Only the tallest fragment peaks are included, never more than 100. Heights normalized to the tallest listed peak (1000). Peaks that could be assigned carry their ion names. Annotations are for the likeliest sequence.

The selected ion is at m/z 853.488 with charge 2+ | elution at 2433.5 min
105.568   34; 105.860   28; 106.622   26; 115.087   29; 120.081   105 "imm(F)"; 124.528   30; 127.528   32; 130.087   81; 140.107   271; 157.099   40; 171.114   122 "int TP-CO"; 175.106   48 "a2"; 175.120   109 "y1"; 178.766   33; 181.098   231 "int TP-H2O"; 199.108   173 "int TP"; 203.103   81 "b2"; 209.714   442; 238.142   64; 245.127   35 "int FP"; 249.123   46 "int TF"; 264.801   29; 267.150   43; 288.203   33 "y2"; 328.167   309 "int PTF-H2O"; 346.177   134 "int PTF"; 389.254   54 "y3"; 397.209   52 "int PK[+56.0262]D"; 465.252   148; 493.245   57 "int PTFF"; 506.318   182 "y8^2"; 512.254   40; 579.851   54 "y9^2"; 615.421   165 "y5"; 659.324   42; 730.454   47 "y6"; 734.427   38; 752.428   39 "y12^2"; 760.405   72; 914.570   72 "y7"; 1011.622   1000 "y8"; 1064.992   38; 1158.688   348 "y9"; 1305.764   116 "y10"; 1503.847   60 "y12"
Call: TTPTFFPK[+56.0262]DILTLR (good)
Mods: propionylation on K8 | Calculated mass: 1704.9451 Da | Bonds covered: 10 of 13 | Organism: Homo sapiens

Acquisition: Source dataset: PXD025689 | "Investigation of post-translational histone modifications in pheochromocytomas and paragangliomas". Taxonomy: Homo sapiens. Recorded for this sample: extract: histone enrichment, propionylation and phenyl isocyanate derivatisation. Digestion protease: trypsin. Note that the instrument was Q Exactive HF.